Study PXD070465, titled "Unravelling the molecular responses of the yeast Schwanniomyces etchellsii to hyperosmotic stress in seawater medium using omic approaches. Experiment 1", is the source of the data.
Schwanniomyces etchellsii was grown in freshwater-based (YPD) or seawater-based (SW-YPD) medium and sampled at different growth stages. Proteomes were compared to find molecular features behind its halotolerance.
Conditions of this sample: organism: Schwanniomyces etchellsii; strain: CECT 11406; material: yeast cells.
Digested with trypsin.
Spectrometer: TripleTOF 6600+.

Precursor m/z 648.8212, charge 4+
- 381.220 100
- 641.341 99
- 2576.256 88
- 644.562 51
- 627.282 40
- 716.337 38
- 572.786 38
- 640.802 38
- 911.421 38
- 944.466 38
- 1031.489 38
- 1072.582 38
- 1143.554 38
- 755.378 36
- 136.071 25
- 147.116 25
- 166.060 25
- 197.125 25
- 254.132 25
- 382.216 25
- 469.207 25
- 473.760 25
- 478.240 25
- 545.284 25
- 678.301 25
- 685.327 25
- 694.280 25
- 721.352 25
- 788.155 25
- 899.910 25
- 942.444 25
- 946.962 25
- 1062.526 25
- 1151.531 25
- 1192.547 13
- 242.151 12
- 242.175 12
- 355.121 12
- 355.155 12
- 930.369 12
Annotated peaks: 381.22 y3+, 641.34 y5+, 755.38 y6+, 1143.55 y10+, 242.15 b2+, 478.24 b8++, 942.44 y8-NH3+, 716.34 b12-H2O++, 644.56 precursor-NH3++++
Candidate: QIDELRAEHDKNPSGFNPYPHK
Confidence: fairly high, 90%
Alternatives: none close
Modifications: none
Molecular formula: C114H170N34O36
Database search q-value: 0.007
Measured neutral mass: 2591.256 Da
Stretches of unproven order: Q1-I2, D3-E8, H9-N12, P13-F16, P18-Y19, P20-K22